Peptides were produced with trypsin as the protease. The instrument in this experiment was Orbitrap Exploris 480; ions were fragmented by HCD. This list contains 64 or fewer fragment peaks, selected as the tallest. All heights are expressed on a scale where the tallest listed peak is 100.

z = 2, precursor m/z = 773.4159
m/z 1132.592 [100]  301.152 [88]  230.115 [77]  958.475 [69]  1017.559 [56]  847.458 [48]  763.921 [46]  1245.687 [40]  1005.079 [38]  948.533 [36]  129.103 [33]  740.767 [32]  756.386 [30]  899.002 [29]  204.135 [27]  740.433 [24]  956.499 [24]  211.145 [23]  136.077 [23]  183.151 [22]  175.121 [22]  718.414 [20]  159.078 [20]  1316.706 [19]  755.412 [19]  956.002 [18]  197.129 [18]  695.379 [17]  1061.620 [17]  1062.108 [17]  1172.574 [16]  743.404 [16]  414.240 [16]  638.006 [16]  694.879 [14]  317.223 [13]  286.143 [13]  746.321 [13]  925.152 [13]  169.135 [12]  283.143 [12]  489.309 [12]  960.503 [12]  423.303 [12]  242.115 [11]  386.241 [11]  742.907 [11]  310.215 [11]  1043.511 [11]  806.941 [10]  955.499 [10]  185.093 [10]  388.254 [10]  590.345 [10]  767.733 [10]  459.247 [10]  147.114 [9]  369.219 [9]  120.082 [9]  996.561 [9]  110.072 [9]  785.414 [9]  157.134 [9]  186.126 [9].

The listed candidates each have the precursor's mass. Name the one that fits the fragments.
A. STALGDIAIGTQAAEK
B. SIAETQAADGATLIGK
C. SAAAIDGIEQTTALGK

Which one? C, SAAAIDGIEQTTALGK.

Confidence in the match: 0.99
Peak assignments:
m/z 129.103: y(1)-H2O
m/z 147.114: y(1)
m/z 159.078: b(2)
m/z 186.126: y(2)-H2O
m/z 204.135: y(2)
m/z 230.115: b(3)
m/z 283.143: b(4)-H2O
m/z 286.143: int(IDG)
m/z 301.152: b(4)
m/z 317.223: y(3)
m/z 386.241: a(5)
m/z 388.254: y(4)
m/z 414.240: b(5)
m/z 489.309: y(5)
m/z 590.345: y(6)
m/z 718.414: y(7)
m/z 847.458: y(8)
m/z 1017.559: y(10)
m/z 1132.592: y(11)
m/z 1245.687: y(12)
m/z 1316.706: y(13)